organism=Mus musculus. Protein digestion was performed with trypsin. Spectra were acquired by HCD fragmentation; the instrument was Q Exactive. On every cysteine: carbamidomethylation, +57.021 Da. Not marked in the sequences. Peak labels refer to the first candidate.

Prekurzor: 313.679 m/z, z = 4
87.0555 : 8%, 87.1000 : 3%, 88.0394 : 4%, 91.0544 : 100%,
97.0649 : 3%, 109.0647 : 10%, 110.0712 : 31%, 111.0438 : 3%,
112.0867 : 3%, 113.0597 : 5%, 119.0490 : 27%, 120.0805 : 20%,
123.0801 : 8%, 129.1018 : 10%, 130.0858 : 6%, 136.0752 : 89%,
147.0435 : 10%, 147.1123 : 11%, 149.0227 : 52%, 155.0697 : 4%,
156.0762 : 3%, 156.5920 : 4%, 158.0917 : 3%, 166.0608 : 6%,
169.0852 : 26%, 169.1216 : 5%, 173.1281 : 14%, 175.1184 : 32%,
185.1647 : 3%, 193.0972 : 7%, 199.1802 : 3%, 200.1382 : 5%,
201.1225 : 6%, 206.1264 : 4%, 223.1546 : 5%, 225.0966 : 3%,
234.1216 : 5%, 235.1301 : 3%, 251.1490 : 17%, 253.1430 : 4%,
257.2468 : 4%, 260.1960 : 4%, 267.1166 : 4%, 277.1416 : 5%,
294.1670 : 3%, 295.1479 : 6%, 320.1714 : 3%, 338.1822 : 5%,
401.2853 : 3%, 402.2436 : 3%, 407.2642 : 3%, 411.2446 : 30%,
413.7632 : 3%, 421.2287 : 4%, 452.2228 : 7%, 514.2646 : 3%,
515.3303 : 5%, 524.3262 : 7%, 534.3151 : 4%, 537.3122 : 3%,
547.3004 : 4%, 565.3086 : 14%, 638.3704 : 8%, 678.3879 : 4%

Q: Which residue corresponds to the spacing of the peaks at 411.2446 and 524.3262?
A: Subtraction gives 113.0816, which matches the residue mass of leucine or isoleucine (L/I) (113.0841).

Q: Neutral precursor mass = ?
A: It comes to 1250.687 Da, via (m/z − 1.00728) × 4.

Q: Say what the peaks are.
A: 175.1184 -> y_1 | 156.5920 -> y_2++ | 411.2446 -> y_3 | 206.1264 -> y_3++ | 524.3262 -> y_4 | 638.3704 -> y_5 | 421.2287 -> b_7++ | 158.0917 -> y_1-NH3 | 294.1670 -> y_2-H2O | 295.1479 -> y_2-NH3 | 320.1714 -> internal LHS-H2O | 338.1822 -> internal LHS | 452.2228 -> internal HSLN | 87.0555 -> immonium N | 110.0712 -> immonium H | 112.0867 -> immonium R-NH3 | 136.0752 -> immonium Y

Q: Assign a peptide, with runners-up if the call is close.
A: YLHSLNIVHR
Match confidence: confident